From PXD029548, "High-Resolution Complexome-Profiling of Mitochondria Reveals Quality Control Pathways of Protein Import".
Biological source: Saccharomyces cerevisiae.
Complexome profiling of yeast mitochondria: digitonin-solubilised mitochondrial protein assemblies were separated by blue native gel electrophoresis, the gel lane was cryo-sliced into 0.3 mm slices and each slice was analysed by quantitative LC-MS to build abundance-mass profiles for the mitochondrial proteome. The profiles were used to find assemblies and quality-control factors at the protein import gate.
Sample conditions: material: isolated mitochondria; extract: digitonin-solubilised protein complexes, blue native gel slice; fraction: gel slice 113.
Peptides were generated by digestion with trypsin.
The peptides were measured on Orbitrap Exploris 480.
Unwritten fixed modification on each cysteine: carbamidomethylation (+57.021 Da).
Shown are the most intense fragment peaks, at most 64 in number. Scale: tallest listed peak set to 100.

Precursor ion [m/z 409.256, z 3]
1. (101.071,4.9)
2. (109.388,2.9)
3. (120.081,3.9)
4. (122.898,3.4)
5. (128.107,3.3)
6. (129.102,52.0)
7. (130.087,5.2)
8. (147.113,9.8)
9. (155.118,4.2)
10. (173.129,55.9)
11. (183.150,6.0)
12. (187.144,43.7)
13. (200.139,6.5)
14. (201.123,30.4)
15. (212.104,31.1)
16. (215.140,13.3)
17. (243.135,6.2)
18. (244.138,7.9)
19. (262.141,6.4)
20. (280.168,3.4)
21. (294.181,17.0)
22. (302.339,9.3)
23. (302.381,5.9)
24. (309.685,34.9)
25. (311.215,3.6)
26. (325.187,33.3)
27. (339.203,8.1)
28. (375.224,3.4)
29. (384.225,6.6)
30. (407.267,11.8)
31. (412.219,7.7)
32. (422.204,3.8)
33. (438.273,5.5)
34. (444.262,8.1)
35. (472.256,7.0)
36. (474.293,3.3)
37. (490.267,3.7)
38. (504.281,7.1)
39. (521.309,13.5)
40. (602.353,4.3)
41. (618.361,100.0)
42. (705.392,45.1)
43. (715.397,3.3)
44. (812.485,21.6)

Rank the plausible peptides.
1. TLAKPLQVLDK | confident

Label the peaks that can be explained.
immonium Q (101.071); y1-H2O+ (129.102); y1-NH3+ (130.087); y1+ (147.113); a2+ (187.144); b2+ (215.140); y2+ (262.141); y3+ (375.224); y4+ (474.293); y5+ (602.353); y7+ (812.485)

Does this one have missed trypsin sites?
No, none.

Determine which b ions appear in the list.
b2.

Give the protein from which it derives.
Peroxisomal hydratase-dehydrogenase-epimerase (FOX2, Q02207), residues 709 to 719.

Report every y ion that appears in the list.
y1, y2, y3, y4, y5 and y7.